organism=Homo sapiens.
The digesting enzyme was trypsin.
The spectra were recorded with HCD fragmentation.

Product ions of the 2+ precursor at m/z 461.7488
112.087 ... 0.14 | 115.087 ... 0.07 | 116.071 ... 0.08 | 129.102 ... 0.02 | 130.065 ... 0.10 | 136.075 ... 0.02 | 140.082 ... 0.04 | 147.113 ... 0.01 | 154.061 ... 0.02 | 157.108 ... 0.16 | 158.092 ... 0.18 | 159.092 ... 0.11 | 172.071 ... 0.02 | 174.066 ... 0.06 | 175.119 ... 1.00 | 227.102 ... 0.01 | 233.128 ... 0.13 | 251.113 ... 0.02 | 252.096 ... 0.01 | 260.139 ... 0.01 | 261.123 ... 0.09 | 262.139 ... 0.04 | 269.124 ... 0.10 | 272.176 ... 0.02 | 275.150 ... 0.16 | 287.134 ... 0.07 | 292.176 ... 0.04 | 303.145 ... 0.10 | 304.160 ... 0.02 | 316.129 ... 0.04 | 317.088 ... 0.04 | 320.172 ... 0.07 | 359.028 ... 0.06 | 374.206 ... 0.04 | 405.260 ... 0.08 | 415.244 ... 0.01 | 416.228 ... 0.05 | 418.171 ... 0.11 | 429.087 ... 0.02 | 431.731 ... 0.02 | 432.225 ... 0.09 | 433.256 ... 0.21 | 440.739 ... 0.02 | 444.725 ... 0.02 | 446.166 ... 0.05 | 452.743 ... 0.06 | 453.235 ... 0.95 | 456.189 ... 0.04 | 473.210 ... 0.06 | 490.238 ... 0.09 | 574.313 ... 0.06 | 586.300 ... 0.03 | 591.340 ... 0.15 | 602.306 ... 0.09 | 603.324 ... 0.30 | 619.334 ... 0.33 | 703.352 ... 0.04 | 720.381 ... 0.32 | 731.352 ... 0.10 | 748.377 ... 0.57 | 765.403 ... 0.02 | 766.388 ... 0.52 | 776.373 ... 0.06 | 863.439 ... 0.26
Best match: RYLWER, probability 99%
Modifications: none
Molecular formula: C43H63N13O10
Theoretical neutral mass: 921.4821 Da
Backbone bonds with an ion: 5 of 5
Residues the ladder does not order: none
Peak assignments: 175.119 (y(1)) | 304.160 (y(2)) | 490.238 (y(3)) | 603.324 (y(4)) | 766.388 (y(5)) | 320.172 (b(2)) | 433.256 (b(3)) | 619.334 (b(4)) | 748.377 (b(5)) | 157.108 (y(1)-H2O) | 158.092 (y(1)-NH3) | 287.134 (y(2)-NH3) | 473.210 (y(3)-NH3) | 586.300 (y(4)-NH3) | 303.145 (b(2)-NH3) | 415.244 (b(3)-H2O) | 416.228 (b(3)-NH3) | 602.306 (b(4)-NH3) | 731.352 (b(5)-NH3) | 292.176 (a(2)) | 405.260 (a(3)) | 591.340 (a(4)) | 720.381 (a(5)) | 452.743 (p-H2O^2) | 453.235 (p-NH3^2) | 316.129 (internal-WE) | 112.087 (immonium R-NH3) | 136.075 (immonium Y) | 159.092 (immonium W)